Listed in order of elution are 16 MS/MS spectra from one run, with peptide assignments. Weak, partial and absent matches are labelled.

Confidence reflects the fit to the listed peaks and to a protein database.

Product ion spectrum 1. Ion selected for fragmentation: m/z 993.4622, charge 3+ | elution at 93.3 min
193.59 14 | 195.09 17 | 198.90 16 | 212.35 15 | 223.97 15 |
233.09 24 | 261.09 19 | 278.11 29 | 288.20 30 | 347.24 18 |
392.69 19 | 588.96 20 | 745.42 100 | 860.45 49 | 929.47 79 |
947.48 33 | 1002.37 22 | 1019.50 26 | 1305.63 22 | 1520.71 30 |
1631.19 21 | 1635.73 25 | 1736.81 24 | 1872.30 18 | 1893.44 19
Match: YNDTNVVIEGHTDNTGTEASN[Deamidated]QILSER (confidence 85%); alternatively another sequence or form (confidence 15%)
Modifications: deamidation on N21
Chemical formula: C122H192N36O51
Taxon: Chlorobaculum tepidum
Neutral mass: 2977.365 Da
Marked peaks: int GH at 195.09, b2-NH3 at 261.09, b2 at 278.11, y6 at 745.42, y7 at 860.45, y8-H2O at 929.47, y8 at 947.48, y12 at 1305.63, y14 at 1520.71, y15 at 1635.73, y16 at 1736.81

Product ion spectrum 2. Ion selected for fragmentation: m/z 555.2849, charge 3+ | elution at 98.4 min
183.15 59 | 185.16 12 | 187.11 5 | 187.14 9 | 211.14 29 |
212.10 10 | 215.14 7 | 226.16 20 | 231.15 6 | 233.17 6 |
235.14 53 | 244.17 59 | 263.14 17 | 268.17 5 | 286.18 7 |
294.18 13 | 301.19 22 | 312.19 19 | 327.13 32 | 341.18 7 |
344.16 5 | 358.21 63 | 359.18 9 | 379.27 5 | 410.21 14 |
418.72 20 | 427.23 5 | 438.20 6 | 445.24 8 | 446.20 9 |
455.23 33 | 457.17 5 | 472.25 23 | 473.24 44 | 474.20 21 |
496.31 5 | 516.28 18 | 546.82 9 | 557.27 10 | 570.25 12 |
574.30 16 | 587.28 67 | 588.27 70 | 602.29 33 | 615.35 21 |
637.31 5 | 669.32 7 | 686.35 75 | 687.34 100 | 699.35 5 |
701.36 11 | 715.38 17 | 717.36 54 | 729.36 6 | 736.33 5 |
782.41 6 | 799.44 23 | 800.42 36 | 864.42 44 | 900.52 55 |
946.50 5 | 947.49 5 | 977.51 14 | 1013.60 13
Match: YVKPNDFLVDN[Deamidated]GGPK (confidence 95%)
Modifications: deamidation on N11
Chemical formula: C76H114N18O24
Taxon: Chlorobaculum tepidum
Neutral mass: 1662.833 Da
Marked peaks: int PN at 212.10, y2-H2O at 226.16, a2 at 235.14, y2 at 244.17, b2 at 263.14, y3 at 301.19, int PND at 327.13, y4-NH3 at 341.18, y4 at 358.21, b6 2+ at 359.18, int KPND at 455.23, y5 at 473.24, int PNDF at 474.20, y6-H2O at 570.25, int PNDFL at 587.28, y6 at 588.27, y12 2+ at 637.31, y7-H2O at 669.32, int PNDFLV at 686.35, y7 at 687.34, b6-H2O at 699.35, y13 2+ at 701.36, b6 at 717.36, y8-H2O at 782.41, y8 at 800.42, b7 at 864.42, y9 at 947.49, b8 at 977.51

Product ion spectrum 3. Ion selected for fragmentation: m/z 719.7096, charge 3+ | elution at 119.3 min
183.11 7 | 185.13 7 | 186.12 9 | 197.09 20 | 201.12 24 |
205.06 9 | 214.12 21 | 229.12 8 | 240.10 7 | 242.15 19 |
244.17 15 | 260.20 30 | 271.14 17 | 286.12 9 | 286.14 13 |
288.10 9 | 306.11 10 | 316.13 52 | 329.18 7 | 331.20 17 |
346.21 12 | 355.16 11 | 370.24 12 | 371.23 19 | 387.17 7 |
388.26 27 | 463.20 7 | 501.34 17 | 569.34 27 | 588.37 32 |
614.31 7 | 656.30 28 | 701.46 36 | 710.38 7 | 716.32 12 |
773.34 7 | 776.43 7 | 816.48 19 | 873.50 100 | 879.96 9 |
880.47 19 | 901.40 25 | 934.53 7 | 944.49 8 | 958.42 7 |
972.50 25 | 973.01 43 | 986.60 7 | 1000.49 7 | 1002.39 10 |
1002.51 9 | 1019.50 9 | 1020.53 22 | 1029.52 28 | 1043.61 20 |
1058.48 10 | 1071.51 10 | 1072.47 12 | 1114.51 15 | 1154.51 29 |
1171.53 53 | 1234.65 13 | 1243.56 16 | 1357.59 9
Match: VNGQTVRDEN[Deamidated]GIGDLSLQLK (confidence 90%)
Modifications: deamidation on N10
Chemical formula: C90H153N27O34
Taxon: Chlorobaculum tepidum
Neutral mass: 2156.107 Da
Marked peaks: int TV-H2O at 183.11, a2 at 186.12, b2-NH3 at 197.09, int TV at 201.12, b2 at 214.12, int DL at 229.12, int LQ at 242.15, y2 at 260.20, b3 at 271.14, int N[Deamidated]GI at 286.14, int QTV at 329.18, y3-H2O at 370.24, y3-NH3 at 371.23, y3 at 388.26, y4 at 501.34, y5 at 588.37, y6 at 701.46, y7 at 816.48, y8 at 873.50, y16 2+ at 879.96, y18 2+ at 972.50, y18 2+ iso1 at 973.01, y9 at 986.60, y19 2+ at 1029.52, y10 at 1043.61, b10 at 1114.51, b11-NH3 at 1154.51, b11 at 1171.53

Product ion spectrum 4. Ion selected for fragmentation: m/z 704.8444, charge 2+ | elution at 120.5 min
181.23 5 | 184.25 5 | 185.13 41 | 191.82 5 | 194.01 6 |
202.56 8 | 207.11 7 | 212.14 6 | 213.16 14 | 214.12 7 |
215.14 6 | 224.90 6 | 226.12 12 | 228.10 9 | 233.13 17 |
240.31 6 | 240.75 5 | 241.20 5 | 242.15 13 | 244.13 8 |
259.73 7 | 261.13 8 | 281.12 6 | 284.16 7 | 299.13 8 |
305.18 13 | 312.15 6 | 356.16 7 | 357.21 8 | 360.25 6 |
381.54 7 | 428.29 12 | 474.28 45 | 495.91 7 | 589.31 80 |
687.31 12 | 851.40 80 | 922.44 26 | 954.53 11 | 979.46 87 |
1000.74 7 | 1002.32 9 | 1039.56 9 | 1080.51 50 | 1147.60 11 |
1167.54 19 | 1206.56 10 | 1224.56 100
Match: AIGSTGAFN[Deamidated]DWIR (confidence 99%)
Modifications: deamidation on N9
Chemical formula: C63H93N17O20
Taxon: Chlorobaculum tepidum
Neutral mass: 1407.674 Da
Marked peaks: b2 at 185.13, b3 at 242.15, y3 at 474.28, y4 at 589.31, y5-NH3 at 687.31, y6 at 851.40, y7 at 922.44, y8 at 979.46, y9 at 1080.51, y10 at 1167.54, y11-H2O at 1206.56, y11 at 1224.56

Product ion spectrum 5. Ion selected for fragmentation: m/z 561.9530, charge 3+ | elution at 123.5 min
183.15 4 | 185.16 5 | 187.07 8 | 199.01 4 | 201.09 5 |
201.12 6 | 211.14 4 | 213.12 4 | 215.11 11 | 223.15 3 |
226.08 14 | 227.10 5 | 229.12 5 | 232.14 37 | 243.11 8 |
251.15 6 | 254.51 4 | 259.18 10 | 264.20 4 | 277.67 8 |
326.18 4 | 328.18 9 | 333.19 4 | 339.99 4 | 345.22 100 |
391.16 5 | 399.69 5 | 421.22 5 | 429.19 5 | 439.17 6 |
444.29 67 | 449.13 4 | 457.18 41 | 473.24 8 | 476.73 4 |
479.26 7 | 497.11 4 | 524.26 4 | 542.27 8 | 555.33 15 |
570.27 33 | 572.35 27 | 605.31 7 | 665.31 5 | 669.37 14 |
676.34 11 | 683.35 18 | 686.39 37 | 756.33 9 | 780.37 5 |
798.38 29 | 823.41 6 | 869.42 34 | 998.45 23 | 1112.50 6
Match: TW[Dioxidation]HIIDAENQVLGR (confidence 85%); alternatively another sequence or form (confidence 15%)
Modifications: dioxidation on W2
Chemical formula: C73H114N22O24
Taxon: Chlorobaculum tepidum
Neutral mass: 1682.837 Da
Marked peaks: int DA at 187.07, int AE at 201.09, int ID-CO at 201.12, y2-NH3 at 215.11, int HI-CO at 223.15, int ID at 229.12, y2 at 232.14, int NQ at 243.11, int HI at 251.15, y3 at 345.22, b6 2+ at 399.69, a3 at 429.19, b3-H2O at 439.17, y4 at 444.29, b3 at 457.18, int HIID at 479.26, a4 at 542.27, y5-NH3 at 555.33, b4 at 570.27, y5 at 572.35, y6-NH3 at 669.37, b5 at 683.35, y6 at 686.39, b6-H2O at 780.37, b6 at 798.38, b7 at 869.42, b8 at 998.45, b9 at 1112.50

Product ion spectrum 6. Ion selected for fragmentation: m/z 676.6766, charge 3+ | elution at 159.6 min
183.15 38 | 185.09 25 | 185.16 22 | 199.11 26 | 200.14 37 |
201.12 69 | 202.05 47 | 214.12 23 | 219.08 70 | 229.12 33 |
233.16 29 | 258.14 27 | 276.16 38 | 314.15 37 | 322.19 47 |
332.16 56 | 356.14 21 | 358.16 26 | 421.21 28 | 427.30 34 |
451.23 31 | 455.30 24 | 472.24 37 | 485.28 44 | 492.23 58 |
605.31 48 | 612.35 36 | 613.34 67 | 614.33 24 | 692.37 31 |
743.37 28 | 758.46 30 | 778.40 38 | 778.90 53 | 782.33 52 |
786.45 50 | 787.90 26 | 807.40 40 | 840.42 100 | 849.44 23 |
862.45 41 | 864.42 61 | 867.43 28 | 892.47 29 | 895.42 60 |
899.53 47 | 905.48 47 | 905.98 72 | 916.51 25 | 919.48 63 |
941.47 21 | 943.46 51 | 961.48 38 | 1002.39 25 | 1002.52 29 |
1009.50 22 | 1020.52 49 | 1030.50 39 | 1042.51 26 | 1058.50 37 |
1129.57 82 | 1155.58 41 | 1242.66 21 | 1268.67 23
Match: AM[Oxidation]LEDIAILTGGTVISEEK and a sodium ion in place of a proton (+21.982 Da), position not fixed by the fragments (confidence 90%)
Taxon: Chlorobaculum tepidum
Neutral mass: 2027.008 Da
Marked peaks: b2 at 219.08, y2-H2O at 258.14, y2 at 276.16, b3-H2O at 314.15, b3 at 332.16, y9-H2O 2+ at 451.23, y4 at 492.23, y5 at 605.31, b7 at 782.33, y16-NH3 2+ at 840.42, y8 at 862.45, b8 at 895.42, y17 2+ at 905.48, y17 2+ iso1 at 905.98, y9 at 919.48, y10-H2O at 1002.52, y10 at 1020.52

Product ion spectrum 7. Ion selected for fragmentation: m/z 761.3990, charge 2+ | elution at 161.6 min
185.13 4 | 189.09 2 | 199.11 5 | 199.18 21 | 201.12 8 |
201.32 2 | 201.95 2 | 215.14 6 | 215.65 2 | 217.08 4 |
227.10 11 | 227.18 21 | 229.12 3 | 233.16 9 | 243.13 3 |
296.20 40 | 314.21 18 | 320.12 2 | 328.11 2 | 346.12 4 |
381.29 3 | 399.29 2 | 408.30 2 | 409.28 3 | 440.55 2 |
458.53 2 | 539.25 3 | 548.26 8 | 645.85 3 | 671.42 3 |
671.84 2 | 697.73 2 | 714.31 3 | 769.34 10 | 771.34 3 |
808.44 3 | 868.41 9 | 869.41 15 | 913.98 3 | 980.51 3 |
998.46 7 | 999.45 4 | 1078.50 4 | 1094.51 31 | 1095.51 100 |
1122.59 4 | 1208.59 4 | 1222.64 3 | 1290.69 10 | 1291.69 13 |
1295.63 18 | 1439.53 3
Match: LLSIPEVGGWYMR picked at isotope +1 (confidence 80%); alternatively another sequence or form (confidence 20%)
Neutral mass: 1520.783 Da (M+1 peak)
Marked peaks: a2 at 199.18, b2 at 227.18, b3-H2O at 296.20, b3 at 314.21, b4-H2O at 409.28, y6 at 769.34, y7 at 868.41, y7 iso1 at 869.41, y9 at 1094.51, y9 iso1 at 1095.51

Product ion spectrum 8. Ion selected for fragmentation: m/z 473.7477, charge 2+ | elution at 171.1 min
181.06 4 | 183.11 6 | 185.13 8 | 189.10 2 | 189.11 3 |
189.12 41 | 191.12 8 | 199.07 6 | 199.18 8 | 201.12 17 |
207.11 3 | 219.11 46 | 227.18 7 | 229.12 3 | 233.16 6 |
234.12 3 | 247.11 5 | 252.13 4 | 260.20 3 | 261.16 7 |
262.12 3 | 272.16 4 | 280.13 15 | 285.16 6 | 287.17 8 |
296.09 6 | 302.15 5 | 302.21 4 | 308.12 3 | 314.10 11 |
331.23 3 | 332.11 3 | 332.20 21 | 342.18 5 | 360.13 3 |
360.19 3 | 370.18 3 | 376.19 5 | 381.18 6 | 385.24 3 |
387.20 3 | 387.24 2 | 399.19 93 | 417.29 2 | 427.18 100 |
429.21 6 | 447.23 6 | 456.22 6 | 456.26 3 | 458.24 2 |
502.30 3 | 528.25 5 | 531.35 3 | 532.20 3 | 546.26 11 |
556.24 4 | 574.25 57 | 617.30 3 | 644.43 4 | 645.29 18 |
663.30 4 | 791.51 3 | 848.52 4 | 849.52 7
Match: not identified
Neutral mass: 945.481 Da

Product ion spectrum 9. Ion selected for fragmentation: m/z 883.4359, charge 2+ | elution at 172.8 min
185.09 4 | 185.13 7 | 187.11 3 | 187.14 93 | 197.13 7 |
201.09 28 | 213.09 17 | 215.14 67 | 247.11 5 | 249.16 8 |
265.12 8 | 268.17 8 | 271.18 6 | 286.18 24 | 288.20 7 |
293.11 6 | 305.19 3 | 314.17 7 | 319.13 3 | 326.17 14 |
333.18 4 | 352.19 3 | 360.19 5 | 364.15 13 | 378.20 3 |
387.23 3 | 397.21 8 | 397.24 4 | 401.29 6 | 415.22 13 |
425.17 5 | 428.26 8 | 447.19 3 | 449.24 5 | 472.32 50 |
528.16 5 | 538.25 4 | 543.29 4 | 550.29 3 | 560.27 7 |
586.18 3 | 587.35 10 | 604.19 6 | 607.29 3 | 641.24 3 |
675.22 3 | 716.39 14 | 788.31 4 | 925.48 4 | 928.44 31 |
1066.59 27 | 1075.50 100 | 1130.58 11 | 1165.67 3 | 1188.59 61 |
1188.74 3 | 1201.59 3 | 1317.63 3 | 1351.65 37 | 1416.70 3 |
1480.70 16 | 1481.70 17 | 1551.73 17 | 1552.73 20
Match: TLAEYLFD[Dehydrated]DEDALIR (confidence 45%); alternatively TLAEYLFDD[Dehydrated]EDALIR (confidence 45%)
Too few site-determining ions to place the modification firmly.
Taxon: Chlorobaculum tepidum
Neutral mass: 1764.857 Da
Marked peaks, taking the likeliest candidate: int LA at 185.13, a2 at 187.14, b2-H2O at 197.13, int AE at 201.09, b2 at 215.14, int EY-CO at 265.12, b3-H2O at 268.17, y2-NH3 at 271.18, b3 at 286.18, y2 at 288.20, int EY at 293.11, int LAE at 314.17, int AEY at 364.15, a4 at 387.23, b4-H2O at 397.21, y3 at 401.29, b4 at 415.22, y4 at 472.32, b5-H2O at 560.27, y5 at 587.35, y6 at 716.39, y8 at 928.44, y9 at 1075.50, y10 at 1188.59, y11 at 1351.65, y12 at 1480.70, y12 iso1 at 1481.70, y13 at 1551.73, y13 iso1 at 1552.73

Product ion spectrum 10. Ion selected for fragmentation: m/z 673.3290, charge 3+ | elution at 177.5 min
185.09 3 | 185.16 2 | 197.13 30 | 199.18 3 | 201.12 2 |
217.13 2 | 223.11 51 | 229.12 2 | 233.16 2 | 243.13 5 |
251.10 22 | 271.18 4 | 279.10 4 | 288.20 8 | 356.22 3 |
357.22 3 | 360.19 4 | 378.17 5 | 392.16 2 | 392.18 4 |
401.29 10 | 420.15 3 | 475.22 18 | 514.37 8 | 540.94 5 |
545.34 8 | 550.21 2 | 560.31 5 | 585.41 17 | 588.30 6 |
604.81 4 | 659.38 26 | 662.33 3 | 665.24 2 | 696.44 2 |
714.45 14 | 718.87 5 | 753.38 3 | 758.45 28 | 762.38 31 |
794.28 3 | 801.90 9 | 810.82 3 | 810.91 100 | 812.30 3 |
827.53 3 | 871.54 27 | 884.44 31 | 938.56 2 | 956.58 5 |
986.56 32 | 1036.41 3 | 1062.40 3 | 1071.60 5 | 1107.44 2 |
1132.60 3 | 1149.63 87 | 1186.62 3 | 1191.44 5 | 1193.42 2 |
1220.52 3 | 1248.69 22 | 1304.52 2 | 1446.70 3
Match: SYFPSIDDDELEAILIR with a sodium ion in place of a proton (+21.982 Da); the site is not settled (confidence 90%)
Taxon: Chlorobaculum tepidum
Neutral mass: 2016.965 Da
Marked peaks: int PS at 185.09, int SI at 201.12, a2 at 223.11, int ID at 229.12, int EL at 243.13, b2 at 251.10, y2-NH3 at 271.18, y2 at 288.20, y3 at 401.29, y4 at 514.37, y14 3+ at 540.94, int PSIDD[Cation:Na] at 550.21, y5 at 585.41, y10 2+ at 604.81, y11 2+ at 662.33, int PSIDD[Cation:Na]D at 665.24, y6-H2O at 696.44, y6 at 714.45, y12 2+ at 718.87, y13-H2O 2+ at 753.38, y13 2+ at 762.38, y14-H2O 2+ at 801.90, y14 2+ at 810.91, y7 at 827.53, y15 2+ at 884.44, y8-H2O at 938.56, y8 at 956.58, b9 at 1062.40, y9 at 1071.60, b10 at 1191.44

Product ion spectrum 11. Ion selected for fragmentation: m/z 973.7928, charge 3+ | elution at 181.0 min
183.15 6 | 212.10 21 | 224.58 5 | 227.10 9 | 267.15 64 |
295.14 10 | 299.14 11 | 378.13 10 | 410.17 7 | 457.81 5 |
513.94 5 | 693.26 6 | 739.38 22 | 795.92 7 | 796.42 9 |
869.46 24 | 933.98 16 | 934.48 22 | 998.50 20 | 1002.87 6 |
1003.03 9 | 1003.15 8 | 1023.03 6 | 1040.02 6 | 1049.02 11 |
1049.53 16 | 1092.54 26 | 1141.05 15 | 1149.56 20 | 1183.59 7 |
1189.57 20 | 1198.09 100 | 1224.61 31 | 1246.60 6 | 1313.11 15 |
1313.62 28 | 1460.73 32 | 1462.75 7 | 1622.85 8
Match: FFDDPNSTEEFLPRPFGIFYVED[Dehydrated]R (confidence 55%); alternatively FFDDPNSTEEFLPRPFGIFYVE[Dehydrated]DR (confidence 25%); alternatively another sequence or form (confidence 20%)
Too few site-determining ions to place the modification firmly.
Taxon: Chlorobaculum tepidum
Neutral mass: 2918.357 Da
Marked peaks, taking the likeliest candidate: int PN at 212.10, a2 at 267.15, b2 at 295.14, int PNS at 299.14, int FDD at 378.13, b3 at 410.17, y12 2+ at 739.38, y13 2+ at 795.92, y13 2+ iso1 at 796.42, y14 2+ at 869.46, y15 2+ at 933.98, y15 2+ iso1 at 934.48, y16 2+ at 998.50, y17-H2O 2+ at 1040.02, y17 2+ at 1049.02, y17 2+ iso1 at 1049.53, y18 2+ at 1092.54, y19-NH3 2+ at 1141.05, y19 2+ at 1149.56, y20-NH3 2+ at 1189.57, y20 2+ at 1198.09, y10 at 1224.61, y21-H2O 2+ at 1246.60, y22 2+ at 1313.11, y22 2+ iso1 at 1313.62, y12-NH3 at 1460.73

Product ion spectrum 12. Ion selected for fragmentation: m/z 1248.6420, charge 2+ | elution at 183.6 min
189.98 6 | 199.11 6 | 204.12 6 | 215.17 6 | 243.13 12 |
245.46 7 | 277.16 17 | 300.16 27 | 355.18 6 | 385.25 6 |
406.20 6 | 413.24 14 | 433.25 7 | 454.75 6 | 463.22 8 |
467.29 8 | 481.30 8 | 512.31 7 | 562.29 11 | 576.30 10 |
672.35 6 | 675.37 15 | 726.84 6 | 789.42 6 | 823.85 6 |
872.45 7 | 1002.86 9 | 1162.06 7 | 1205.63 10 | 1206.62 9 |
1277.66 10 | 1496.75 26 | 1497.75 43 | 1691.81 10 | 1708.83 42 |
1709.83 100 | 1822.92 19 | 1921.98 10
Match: GLELYVIPN[Deamidated]GYAGLYNLLNQDR (confidence 90%)
Modifications: deamidation on N9
Chemical formula: C114H174N28O35
Taxon: Chlorobaculum tepidum
Neutral mass: 2495.269 Da
Marked peaks: b3 at 300.16, a4 at 385.25, int ELY at 406.20, b4 at 413.24, b5 at 576.30, b6 at 675.37, y7 at 872.45, y10 at 1205.63, y13 at 1496.75, y13 iso1 at 1497.75, y15-NH3 at 1691.81, y15 at 1708.83

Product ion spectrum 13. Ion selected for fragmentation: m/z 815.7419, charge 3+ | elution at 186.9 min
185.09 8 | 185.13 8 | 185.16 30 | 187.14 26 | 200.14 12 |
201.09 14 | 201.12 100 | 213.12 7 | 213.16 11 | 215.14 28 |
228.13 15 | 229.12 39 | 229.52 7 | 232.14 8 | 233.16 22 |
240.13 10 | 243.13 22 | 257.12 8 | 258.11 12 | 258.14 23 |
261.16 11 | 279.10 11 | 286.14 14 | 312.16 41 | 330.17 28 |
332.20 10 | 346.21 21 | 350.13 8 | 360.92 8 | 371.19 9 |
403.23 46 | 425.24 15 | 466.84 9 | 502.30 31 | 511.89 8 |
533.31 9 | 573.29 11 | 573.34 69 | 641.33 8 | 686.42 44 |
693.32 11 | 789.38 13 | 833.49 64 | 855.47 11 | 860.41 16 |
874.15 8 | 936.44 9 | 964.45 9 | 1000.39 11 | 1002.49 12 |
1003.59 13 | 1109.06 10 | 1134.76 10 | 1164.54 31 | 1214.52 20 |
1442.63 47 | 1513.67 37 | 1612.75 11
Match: DITLEQLEAEYDAVFIAVGAQK with a sodium ion in place of a proton (+21.982 Da); the site is not settled (confidence 90%)
Neutral mass: 2444.204 Da
Marked peaks: int IA at 185.13, int IT-CO at 187.14, int EA at 201.09, a2 at 201.12, int IT at 215.14, int AVG at 228.13, b2 at 229.12, int FI-CO at 233.16, int LE at 243.13, int GAQ at 257.12, y2-NH3 at 258.14, int FI at 261.16, int YD at 279.10, int DAV at 286.14, b3-H2O at 312.16, b3 at 330.17, int FIA at 332.20, y3 at 346.21, int YDA at 350.13, int QLE at 371.19, y4 at 403.23, b4-H2O at 425.24, y5 at 502.30, y6 at 573.34, y7 at 686.42, y8 at 833.49, b8 at 964.45, y10 at 1003.59, y20 2+ at 1109.06, b10 at 1164.54, b12 at 1442.63, b13 at 1513.67

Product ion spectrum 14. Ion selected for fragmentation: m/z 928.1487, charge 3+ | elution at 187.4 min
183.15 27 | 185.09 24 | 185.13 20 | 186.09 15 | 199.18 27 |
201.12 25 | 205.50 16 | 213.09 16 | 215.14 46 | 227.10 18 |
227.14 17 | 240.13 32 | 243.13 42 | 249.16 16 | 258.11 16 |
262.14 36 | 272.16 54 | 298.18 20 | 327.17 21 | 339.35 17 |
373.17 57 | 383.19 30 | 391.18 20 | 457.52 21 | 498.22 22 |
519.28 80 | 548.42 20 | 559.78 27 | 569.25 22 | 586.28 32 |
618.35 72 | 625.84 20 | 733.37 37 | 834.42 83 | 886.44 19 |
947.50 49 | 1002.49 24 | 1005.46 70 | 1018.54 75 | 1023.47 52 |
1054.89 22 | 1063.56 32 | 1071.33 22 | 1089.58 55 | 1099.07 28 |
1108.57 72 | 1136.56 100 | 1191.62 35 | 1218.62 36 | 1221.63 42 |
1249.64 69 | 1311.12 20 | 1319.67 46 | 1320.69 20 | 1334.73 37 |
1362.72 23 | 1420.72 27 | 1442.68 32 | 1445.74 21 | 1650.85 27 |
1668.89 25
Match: not identified
Neutral mass: 2781.424 Da

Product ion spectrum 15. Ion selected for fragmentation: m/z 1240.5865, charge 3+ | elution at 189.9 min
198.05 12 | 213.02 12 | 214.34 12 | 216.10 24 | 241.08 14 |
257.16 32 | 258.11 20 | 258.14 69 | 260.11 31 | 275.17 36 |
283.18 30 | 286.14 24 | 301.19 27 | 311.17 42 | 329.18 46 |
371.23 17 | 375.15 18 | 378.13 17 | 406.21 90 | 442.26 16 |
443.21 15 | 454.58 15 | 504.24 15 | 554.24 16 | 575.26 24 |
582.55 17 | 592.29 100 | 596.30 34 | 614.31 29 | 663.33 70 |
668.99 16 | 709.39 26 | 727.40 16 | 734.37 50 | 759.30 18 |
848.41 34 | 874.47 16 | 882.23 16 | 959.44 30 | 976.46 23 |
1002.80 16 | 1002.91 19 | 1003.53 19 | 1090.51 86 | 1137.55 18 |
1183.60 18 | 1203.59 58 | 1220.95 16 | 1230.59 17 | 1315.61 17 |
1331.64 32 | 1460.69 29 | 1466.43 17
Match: AGSIIGDIFFDFDSSALSSEAQEQLNQNAAWMQK picked at isotope +1 (confidence 98%)
Modifications: none
Chemical formula: C163H244N42O56S
Taxon: Chlorobaculum tepidum
Neutral mass: 3718.738 Da (M+1 peak)
Marked peaks: b3 at 216.10, y2-H2O at 257.16, int QE at 258.11, y2-NH3 at 258.14, int MQ at 260.11, y2 at 275.17, int IGD at 286.14, a4 at 301.19, b4-H2O at 311.17, b4 at 329.18, int GSII at 371.23, int SSEA at 375.15, int DFD at 378.13, y3 at 406.21, b5 at 442.26, y4-NH3 at 575.26, y4 at 592.29, b7-H2O at 596.30, b7 at 614.31, y5 at 663.33, b8-H2O at 709.39, b8 at 727.40, y6 at 734.37, y7 at 848.41, b9 at 874.47, y8-NH3 at 959.44, y8 at 976.46, b10-H2O at 1003.53, y9 at 1090.51, y10 at 1203.59, y11 at 1331.64, y12 at 1460.69

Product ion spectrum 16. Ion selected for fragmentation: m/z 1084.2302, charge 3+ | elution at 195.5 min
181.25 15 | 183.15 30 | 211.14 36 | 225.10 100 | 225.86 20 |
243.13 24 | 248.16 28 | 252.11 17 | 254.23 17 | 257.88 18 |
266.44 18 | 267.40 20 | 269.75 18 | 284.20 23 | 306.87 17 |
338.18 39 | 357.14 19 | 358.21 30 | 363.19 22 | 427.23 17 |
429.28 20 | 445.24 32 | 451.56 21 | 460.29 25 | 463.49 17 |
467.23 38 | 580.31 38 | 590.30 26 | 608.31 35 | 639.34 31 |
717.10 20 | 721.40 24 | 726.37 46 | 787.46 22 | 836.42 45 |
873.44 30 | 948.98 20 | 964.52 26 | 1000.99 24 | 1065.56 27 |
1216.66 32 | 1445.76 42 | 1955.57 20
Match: SHIELLEAAYNHELAITQSINDLVDTALR picked at isotope +1 (confidence 90%)
Modifications: none
Chemical formula: C142H229N39O48
Taxon: Chlorobaculum tepidum
Neutral mass: 3249.669 Da (M+1 peak)
Marked peaks: b2 at 225.10, b3 at 338.18, y4 at 460.29, b4 at 467.23, b5 at 580.31, y7 at 787.46, b9 at 964.52, y11 at 1216.66, y13 at 1445.76

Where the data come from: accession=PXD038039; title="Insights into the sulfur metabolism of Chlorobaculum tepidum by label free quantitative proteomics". Source species: Chlorobaculum tepidum TLS. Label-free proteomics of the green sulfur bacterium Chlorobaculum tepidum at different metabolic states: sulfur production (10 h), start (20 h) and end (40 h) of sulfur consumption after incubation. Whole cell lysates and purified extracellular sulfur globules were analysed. Protein digestion was performed with trypsin. The technique used to fragment the peptides was HCD.